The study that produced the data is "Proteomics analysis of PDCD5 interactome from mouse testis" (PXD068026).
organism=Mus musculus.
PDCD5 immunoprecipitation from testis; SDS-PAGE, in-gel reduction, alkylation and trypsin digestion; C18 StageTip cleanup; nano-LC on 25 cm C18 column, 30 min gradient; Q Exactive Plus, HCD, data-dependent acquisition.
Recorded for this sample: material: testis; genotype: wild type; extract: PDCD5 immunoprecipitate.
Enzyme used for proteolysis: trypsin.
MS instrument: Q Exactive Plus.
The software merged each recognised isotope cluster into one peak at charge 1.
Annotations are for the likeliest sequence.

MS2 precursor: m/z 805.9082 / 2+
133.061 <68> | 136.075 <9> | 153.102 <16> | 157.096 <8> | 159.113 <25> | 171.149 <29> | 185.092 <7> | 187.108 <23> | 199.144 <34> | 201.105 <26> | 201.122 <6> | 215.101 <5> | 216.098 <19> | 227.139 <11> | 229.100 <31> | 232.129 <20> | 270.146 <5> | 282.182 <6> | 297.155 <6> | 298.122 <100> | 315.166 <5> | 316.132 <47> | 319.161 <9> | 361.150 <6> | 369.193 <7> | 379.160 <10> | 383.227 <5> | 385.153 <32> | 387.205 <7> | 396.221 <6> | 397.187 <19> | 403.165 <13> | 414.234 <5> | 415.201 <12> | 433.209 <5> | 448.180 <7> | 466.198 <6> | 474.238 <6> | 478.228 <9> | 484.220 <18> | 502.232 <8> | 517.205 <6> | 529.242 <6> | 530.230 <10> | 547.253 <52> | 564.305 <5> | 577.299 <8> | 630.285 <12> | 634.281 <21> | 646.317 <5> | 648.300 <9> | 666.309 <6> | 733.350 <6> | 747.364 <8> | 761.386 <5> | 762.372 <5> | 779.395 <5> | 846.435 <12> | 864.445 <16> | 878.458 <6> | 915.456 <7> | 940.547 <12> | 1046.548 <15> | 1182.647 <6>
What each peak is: int SPM-H2O 298.122, y(1) 133.061, y(5) 547.253, int SPM 316.132, b(2) 199.144, a(2) 171.149, y(6) 634.281, y(2) 232.129, b(8) 864.445, b(10)-H2O 1046.548, int SPMS 403.165, b(8)-H2O 846.435, int PMSV 415.201, y(5)-NH3 530.230, int SQY 379.160, int VSQY 478.228, immonium Y 136.075, y(3) 319.161, y(7) 747.364, b(5) 577.299, b(7)-H2O 733.350, int SQY-H2O 361.150, y(5)-H2O 529.242, b(4)-H2O 396.221, int VSQ-H2O 297.155, b(6)-H2O 646.317, y(2)-NH3 215.101, b(4) 414.234, int VSQ 315.166
Top candidate: VVSQYSSLLSPMSVN, 99%
PTMs: none
Chemical formula: C70H115N17O24S
Calculated mass: 1609.8022 Da
Share of listed intensity explained: 59%
Source protein: T-complex protein 1 subunit delta (Cct4, P80315)
Species: Mus musculus
Neutral mass: 1609.802 Da
Cleavage: one end was not made by the enzyme